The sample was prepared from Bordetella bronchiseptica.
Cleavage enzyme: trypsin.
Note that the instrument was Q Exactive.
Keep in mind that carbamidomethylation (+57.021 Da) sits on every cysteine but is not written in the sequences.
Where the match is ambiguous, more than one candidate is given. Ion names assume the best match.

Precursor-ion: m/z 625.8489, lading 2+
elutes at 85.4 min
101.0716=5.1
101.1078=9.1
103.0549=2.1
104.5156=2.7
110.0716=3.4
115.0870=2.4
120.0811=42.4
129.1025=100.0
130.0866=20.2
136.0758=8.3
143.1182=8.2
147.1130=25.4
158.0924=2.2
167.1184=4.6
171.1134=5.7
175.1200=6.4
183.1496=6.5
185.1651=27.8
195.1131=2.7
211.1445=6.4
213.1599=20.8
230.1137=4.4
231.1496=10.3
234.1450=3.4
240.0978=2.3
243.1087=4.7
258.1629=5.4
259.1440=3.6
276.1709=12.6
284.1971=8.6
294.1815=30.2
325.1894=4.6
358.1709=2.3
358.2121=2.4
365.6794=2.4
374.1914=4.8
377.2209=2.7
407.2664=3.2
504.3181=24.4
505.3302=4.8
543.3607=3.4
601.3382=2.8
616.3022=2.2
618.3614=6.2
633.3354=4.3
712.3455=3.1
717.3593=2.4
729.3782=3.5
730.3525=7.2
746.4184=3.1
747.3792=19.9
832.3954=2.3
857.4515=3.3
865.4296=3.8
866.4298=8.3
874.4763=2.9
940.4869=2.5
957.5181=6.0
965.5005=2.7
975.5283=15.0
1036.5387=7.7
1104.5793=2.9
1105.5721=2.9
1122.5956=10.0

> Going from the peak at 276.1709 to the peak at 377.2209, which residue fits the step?
That is a gap of 101.0500, so it matches threonine (T) (residue mass 101.0477).

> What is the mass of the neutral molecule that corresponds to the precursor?
1249.683 Da [(m/z − 1.00728) × 2].

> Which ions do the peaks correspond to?
147.1130	y1
294.1815	y2
407.2664	y3
504.3181	y4
618.3614	y5
746.4184	y6
874.4763	y7
975.5283	y8
1122.5956	y9
276.1709	b2
377.2209	b3
633.3354	b5
747.3792	b6
374.1914	b6²⁺
957.5181	b8
1104.5793	b9
129.1025	y1-H2O
130.0866	y1-NH3
601.3382	y5-NH3
857.4515	y7-NH3
1105.5721	y9-NH3
258.1629	b2-H2O
259.1440	b2-NH3
730.3525	b6-NH3
365.6794	b6-NH3²⁺
940.4869	b8-NH3
101.1078	a1
183.1496	int. PL-CO
211.1445	int. PL
230.1137	int. TQ
243.1087	int. QN
325.1894	int. NPL
358.1709	int. TQQ
358.2121	int. PLF
101.0716	imm Q
120.0811	imm F

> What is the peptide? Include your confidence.
KFTQQNPLFK - high